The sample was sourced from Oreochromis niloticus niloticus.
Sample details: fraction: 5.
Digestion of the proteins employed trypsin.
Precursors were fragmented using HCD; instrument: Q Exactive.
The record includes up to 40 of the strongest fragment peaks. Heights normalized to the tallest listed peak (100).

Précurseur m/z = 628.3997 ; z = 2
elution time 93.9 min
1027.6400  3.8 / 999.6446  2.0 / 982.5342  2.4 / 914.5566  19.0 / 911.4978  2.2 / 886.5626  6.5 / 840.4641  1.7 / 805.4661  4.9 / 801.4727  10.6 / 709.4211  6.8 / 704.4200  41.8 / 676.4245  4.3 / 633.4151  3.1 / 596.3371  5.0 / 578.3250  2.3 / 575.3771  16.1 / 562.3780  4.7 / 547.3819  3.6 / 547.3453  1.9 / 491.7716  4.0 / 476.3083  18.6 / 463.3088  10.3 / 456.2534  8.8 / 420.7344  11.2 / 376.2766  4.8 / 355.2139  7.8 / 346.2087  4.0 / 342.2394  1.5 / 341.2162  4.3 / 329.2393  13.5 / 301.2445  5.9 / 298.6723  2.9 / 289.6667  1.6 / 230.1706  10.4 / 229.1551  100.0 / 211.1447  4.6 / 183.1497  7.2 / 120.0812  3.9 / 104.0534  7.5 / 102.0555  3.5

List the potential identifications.
1. [+229.1629]-VFVEPLLPL, 0.99

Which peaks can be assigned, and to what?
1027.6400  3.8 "b7" / 999.6446  2.0 "a7" / 982.5342  2.4 "?" / 914.5566  19.0 "b6" / 911.4978  2.2 "?" / 886.5626  6.5 "a6" / 840.4641  1.7 "?" / 805.4661  4.9 "?" / 801.4727  10.6 "b5" / 709.4211  6.8 "?" / 704.4200  41.8 "b4" / 676.4245  4.3 "a4" / 633.4151  3.1 "?" / 596.3371  5.0 "?" / 578.3250  2.3 "?" / 575.3771  16.1 "b3" / 562.3780  4.7 "?" / 547.3819  3.6 "a3" / 547.3453  1.9 "?" / 491.7716  4.0 "?" / 476.3083  18.6 "b2" / 463.3088  10.3 "?" / 456.2534  8.8 "?" / 420.7344  11.2 "?" / 376.2766  4.8 "?" / 355.2139  7.8 "?" / 346.2087  4.0 "?" / 342.2394  1.5 "y3" / 341.2162  4.3 "?" / 329.2393  13.5 "b1" / 301.2445  5.9 "a1" / 298.6723  2.9 "?" / 289.6667  1.6 "?" / 230.1706  10.4 "tag ion" / 229.1551  100.0 "y2" / 211.1447  4.6 "y2-18" / 183.1497  7.2 "?" / 120.0812  3.9 "F immonium" / 104.0534  7.5 "?" / 102.0555  3.5 "E immonium"

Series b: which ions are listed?
b1, b2, b3, b4, b5, b6 and b7.

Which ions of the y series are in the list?
y2 and y3.

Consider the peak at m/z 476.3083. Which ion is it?
The annotation at m/z 476.3083 is b2, which stands for the first 2 residues (VF), charge 1+.

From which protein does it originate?
Paraoxonase (LOC100710431, I3J3S6), residues 192 to 200.